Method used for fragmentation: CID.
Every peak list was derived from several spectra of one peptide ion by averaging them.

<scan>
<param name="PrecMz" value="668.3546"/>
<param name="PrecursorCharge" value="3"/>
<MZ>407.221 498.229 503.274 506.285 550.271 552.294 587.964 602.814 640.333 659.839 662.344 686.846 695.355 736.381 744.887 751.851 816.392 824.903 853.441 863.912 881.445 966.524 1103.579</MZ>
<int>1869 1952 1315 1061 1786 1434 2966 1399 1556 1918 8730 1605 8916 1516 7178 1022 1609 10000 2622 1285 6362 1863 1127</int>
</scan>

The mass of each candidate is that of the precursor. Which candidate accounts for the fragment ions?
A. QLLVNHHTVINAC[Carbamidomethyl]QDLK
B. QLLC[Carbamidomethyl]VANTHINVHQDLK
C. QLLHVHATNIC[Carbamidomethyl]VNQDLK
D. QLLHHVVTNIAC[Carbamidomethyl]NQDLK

B, namely QLLC[Carbamidomethyl]VANTHINVHQDLK. b and y ion matches: 3 for A, 12 for B, 6 for C and 3 for D.

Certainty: very strong
Peak labels: y4 at 503.274 | y5 +H at 640.333 | y7 +NV at 853.441 | y8 +I at 966.524 | y9 +H at 1103.579 | y9^2 at 552.294 | y10^2 +T at 602.814 | y11^2 +N at 659.839 | y12^2 +A at 695.355 | y13^2 +V at 744.887 | y14^2 +C[Carbamidomethyl] at 824.903 | y14^3 at 550.271 | y15^2 +L at 881.445 | y15^3 at 587.964 | y12-17^2 at 686.846 | y13-17^2 at 736.381 | y14-17^2 at 816.392 | b4-17 at 498.229 | b15-17^2 at 863.912 | parent-18^3 at 662.344